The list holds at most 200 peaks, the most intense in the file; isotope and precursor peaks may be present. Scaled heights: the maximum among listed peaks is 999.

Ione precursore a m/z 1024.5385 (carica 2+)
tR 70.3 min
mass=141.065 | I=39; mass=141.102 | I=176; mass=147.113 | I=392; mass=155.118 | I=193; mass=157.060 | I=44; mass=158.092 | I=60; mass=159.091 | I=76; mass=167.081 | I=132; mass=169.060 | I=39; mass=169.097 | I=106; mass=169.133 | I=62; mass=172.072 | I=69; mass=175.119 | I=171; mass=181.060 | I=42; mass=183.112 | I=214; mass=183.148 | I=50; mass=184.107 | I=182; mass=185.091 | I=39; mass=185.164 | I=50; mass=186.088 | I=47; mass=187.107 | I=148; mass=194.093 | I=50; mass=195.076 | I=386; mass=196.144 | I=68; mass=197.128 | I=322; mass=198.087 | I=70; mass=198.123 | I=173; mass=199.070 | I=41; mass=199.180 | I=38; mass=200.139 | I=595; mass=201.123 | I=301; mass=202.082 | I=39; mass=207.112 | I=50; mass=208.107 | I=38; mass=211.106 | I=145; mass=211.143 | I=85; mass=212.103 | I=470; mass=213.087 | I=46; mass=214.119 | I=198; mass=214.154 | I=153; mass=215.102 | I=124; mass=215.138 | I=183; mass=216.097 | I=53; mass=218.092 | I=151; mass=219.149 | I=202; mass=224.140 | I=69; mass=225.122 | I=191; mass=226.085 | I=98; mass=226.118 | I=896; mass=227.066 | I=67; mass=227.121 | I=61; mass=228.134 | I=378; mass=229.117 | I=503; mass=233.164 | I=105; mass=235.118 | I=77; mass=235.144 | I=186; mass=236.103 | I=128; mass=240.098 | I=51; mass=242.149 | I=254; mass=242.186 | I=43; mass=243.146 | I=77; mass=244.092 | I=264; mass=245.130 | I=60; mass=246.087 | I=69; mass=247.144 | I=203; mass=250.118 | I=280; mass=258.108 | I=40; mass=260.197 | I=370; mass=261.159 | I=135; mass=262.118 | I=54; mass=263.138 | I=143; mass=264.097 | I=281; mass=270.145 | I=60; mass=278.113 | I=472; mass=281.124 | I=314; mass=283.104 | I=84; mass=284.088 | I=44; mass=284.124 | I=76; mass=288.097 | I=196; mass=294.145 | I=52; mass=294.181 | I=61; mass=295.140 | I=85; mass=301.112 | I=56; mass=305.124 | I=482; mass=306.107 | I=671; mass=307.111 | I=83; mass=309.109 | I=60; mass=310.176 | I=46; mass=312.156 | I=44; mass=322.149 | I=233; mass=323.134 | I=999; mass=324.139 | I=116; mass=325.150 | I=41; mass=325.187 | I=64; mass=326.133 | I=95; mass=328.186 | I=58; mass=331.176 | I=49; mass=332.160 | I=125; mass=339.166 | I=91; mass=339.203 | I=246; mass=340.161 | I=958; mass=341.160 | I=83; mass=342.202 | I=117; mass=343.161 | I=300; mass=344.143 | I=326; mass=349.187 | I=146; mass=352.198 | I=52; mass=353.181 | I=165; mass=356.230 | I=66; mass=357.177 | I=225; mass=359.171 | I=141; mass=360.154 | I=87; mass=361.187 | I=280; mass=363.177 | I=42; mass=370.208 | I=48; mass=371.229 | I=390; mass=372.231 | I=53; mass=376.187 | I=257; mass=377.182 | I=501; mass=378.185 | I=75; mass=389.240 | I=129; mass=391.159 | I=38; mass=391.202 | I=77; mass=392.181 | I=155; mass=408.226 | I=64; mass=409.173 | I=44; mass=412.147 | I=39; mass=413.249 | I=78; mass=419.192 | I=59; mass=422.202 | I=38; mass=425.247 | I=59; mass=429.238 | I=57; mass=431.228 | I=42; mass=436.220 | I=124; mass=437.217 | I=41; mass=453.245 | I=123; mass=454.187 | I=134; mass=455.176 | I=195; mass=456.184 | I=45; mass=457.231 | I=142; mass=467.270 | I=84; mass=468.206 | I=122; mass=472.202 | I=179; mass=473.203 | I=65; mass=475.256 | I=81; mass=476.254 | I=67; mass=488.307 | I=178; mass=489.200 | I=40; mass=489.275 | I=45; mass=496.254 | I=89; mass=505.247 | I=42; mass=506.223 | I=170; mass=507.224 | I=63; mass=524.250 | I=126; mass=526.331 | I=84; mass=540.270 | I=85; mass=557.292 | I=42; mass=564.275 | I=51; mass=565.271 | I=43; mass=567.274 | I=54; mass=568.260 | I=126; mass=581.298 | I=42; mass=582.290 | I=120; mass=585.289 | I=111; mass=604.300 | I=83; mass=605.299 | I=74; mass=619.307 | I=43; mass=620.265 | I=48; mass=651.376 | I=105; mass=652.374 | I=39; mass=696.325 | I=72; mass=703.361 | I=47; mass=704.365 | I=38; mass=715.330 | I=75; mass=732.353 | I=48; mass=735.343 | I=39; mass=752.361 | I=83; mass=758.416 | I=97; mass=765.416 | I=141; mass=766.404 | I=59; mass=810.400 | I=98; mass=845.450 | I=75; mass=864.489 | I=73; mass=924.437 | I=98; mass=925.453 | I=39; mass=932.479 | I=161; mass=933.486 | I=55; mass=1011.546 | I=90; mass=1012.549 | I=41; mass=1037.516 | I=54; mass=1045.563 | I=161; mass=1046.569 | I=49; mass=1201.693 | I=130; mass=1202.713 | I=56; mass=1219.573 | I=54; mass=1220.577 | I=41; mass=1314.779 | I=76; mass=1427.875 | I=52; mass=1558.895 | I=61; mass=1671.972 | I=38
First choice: NPQLQDLDIFVNYVEIK
Confidence: secure
Modified residues: none | Formula: C94H146N22O29 | Calculated monoisotopic mass: 2047.0626 Da | Mass error: -0.1 ppm | Intensity explained: 34% | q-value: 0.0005
Marked peaks: 323.134 is b3-NH3, 340.161 is b3, 377.182 is VNY internal, 212.103 is b2, 147.113 is y1, 371.229 is y3-H2O, 195.076 is b2-NH3, 260.197 is y2, 344.143 is DLD internal, 361.187 is FVN internal, 376.187 is DIF internal, 339.203 is PQL internal, 322.149 is b3-H2O, 357.177 is LQD internal, 184.107 is a2, 472.202 is QDLD internal, 488.307 is y4, 506.223 is NYVE internal, 392.181 is YVE internal, 457.231 is DLDI internal, 765.416 is y6, 389.240 is y3, 524.250 is FVNY internal, 436.220 is b4-NH3, 453.245 is b4, 582.290 is PQLQD internal, 342.202 is LDI internal, 324.139 is b3-NH3 M+1, 651.376 is y5, 924.437 is b8, 1011.546 is y8, 341.160 is b3 M+1, 475.256 is DIFV internal, 378.185 is VNY internal M+1, 864.489 is y7, 696.325 is b6, 473.203 is QDLD internal M+1, 507.224 is NYVE internal M+1, 425.247 is a4, 1037.516 is b9, 372.231 is y3-H2O M+1, 564.275 is b5-NH3, 194.093 is b2-H2O, 370.208 is QLQ internal, 242.186 is y2-H2O, 581.298 is b5, 1012.549 is y8 M+1, 652.374 is y5 M+1

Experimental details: The proteins underwent trypsin digestion. Ion dissociation was performed by HCD.